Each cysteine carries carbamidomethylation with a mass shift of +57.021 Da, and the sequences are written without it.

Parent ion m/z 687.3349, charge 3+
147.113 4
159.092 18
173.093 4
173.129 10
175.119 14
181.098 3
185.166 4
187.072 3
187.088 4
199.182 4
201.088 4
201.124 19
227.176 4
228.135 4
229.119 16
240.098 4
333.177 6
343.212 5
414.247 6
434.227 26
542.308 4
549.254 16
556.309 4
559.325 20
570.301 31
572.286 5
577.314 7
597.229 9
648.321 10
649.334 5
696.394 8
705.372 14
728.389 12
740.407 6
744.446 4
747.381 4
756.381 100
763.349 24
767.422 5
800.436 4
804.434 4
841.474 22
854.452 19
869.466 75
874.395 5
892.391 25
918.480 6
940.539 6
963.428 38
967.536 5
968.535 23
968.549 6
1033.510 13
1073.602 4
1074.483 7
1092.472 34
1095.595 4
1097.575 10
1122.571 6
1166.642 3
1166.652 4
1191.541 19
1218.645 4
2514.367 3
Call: RENGLWIVEAEDVDTGEK
Probability correct: 99%
Modified residues: none; Molecular formula: C88H138N24O33; Matched intensity: 70%; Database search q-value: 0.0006; Observed mass: 2058.983 Da; Order not fixed by the main ion series: R1-L5, G16-E17
What each peak is: 147.113 (y1), 159.092 (immonium W), 173.093 (internal-EA-CO), 187.072 (internal-GE), 201.088 (internal-EA), 201.124 (internal-VE-CO), 229.119 (internal-VE), 333.177 (y3), 434.227 (y4), 542.308 (a5), 549.254 (y5), 570.301 (b5), 648.321 (y6), 649.334 (b11++), 728.389 (a6), 747.381 (b13-H2O++), 756.381 (b6), 763.349 (y7), 841.474 (a7), 869.466 (b7), 892.391 (y8), 940.539 (a8), 963.428 (y9), 968.535 (b8), 1092.472 (y10), 1097.575 (b9), 1191.541 (y11)

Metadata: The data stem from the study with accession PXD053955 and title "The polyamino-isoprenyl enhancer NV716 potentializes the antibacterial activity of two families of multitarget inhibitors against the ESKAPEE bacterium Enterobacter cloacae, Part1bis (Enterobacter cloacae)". The sample derives from Enterobacter cloacae. Sample conditions: strain: ATCC 23355; material: cell lysate; extract: streptavidin enrichment of click-labelled proteins. The digestion used trypsin. The instrument used was Q Exactive Plus. The software merged each recognised isotope cluster into one peak at charge 1.